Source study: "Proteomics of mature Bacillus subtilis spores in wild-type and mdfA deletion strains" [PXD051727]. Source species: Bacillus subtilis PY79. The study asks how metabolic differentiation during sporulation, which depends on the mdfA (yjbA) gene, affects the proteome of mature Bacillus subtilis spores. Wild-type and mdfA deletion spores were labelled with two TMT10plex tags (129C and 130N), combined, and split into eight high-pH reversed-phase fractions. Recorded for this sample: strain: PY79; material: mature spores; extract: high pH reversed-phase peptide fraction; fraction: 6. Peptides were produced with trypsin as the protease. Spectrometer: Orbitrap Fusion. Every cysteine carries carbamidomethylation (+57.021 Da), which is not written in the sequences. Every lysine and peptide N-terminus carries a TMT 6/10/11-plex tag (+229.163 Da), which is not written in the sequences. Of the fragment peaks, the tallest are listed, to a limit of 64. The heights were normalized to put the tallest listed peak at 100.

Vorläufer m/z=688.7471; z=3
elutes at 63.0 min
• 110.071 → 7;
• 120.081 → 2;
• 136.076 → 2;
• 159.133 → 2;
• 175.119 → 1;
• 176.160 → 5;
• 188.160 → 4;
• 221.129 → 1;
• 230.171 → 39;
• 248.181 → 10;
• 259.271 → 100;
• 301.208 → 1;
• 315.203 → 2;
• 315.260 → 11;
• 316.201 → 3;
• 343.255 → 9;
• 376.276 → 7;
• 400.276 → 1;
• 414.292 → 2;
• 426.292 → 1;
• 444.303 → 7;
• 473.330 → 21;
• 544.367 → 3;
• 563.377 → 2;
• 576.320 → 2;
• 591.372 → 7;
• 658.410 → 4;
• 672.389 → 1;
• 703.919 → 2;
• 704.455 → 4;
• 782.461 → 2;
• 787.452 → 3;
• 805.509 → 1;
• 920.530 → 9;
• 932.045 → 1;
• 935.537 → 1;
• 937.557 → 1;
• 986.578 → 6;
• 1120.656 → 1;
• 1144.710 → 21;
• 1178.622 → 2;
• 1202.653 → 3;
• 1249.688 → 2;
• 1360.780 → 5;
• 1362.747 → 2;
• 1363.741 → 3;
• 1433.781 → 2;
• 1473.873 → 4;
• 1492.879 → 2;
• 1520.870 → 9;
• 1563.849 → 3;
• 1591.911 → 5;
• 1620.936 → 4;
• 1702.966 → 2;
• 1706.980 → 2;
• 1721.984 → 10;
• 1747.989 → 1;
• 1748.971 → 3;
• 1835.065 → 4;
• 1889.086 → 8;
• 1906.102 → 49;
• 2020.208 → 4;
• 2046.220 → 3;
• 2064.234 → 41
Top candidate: ITFITDKENAPK
Probability correct: 0.99
Intensity explained: 49%
Cleavages seen: 11 of 11
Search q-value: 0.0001
Source protein: Uncharacterized protein YqhG (yqhG, P54508)
Residues: 63-74
Species: Bacillus subtilis
Observed mass: 2063.219 Da
Fragment assignments: 376.276 y1, 473.330 y2, 544.367 y3, 658.410 y4, 787.452 y5, 1144.710 y6, 1360.780 y8, 1473.873 y9, 1620.936 y10, 1721.984 y11, 343.255 b1, 444.303 b2, 591.372 b3, 704.455 b4, 805.509 b5, 920.530 b6, 703.919 b8²⁺, 1520.870 b9, 1591.911 b10, 672.389 y8-NH3²⁺, 426.292 b2-H2O, 315.260 a1, 563.377 a3, 1492.879 a9, 2064.234 precursor, 120.081 Imm-F, 230.171 cleaved tag